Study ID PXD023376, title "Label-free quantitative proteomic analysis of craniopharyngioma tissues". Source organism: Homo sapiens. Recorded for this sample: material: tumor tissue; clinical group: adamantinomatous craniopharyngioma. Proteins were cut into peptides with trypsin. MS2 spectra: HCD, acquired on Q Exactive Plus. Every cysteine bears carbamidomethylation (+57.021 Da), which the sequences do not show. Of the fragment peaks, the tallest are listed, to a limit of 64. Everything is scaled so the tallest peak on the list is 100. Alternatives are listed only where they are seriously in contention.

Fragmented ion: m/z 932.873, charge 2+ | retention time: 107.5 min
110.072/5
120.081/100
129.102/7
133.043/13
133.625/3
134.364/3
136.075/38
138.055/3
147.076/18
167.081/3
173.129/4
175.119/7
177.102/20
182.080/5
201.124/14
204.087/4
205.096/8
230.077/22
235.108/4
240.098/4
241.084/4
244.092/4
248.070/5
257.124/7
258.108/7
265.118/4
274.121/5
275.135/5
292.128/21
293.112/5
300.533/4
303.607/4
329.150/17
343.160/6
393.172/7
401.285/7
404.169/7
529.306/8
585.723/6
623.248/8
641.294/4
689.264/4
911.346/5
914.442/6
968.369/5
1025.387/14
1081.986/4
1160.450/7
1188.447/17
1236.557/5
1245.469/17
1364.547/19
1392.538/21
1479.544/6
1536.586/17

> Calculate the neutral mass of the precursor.
Result 1863.731 Da; calc: (m/z − 1.00728) × 2.

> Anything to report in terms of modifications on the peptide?
No modifications to list.

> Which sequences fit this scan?
SCRPSCYGGYGFSGFY 99%

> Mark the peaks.
imm. F 120.08, imm. C(cam) 133.04, imm. Y 136.08, GF-CO internal 177.10, y1 182.08, GF internal 205.10, FS internal 235.11, b2 248.07, GFS internal 292.13, y2 329.15, b3 404.17, b10-H2O^2+ 585.72, b11^2+ 623.25, b7 911.35, b8 968.37, b9 1025.39, a10 1160.45, b10 1188.45, b11 1245.47, a12 1364.55, b12 1392.54, b14 1536.59

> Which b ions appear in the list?
b2, b3, b7, b8, b9, b10, b11, b12 and b14.

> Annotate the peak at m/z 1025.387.
m/z 1025.387 is due to b9, that is, the first 9 residues (SCRPSCYGG), charge 1+.

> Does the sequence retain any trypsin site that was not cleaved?
Missed cleavages: none.

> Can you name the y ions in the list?
y1 and y2.